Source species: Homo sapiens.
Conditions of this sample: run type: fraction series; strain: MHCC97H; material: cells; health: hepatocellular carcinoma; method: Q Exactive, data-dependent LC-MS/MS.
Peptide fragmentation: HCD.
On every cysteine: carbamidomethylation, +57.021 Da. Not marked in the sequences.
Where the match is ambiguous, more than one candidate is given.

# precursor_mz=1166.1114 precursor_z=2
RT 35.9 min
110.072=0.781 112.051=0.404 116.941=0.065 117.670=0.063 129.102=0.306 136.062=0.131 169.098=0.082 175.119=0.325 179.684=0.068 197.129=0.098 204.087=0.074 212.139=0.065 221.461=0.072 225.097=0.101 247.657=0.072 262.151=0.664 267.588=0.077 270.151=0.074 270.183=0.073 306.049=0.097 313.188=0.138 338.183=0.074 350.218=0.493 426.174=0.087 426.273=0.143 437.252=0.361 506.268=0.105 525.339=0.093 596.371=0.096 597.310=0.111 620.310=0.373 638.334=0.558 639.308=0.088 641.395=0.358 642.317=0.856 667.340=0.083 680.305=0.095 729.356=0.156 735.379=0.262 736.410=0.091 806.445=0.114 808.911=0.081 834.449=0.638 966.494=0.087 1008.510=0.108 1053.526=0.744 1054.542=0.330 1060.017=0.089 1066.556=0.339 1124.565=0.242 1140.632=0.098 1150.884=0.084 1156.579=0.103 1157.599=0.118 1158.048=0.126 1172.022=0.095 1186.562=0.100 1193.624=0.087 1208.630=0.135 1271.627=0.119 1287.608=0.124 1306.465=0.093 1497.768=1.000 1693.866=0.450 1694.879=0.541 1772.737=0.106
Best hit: VLHSSNPVPLYAPNLSPPADSR 0.99
Backbone bonds with an ion: 13 of 21
Measured neutral mass: 2330.208 Da
Order not fixed by the main ion series: V1-L2, S5-N6, P9-L10, P13-L15, P17-D20
Matched peaks:
Imm-H	110.072
int(AP)	169.098
y_1	175.119
int(PV)	197.129
int(HS)	225.097
y_2	262.151
int(LHS)	338.183
b_3	350.218
int(HSSN)	426.174
b_4	437.252
b_5-H2O	506.268
b_6-H2O	620.310
b_6	638.334
y_6	642.317
y_7	729.356
b_7	735.379
a_8	806.445
b_8	834.449
y_10	1053.526
y_20²⁺	1060.017
y_11	1124.565
parent-NH3²⁺	1157.599
y_12	1287.608
y_14	1497.768
y_16	1693.866
y_16 iso1	1694.879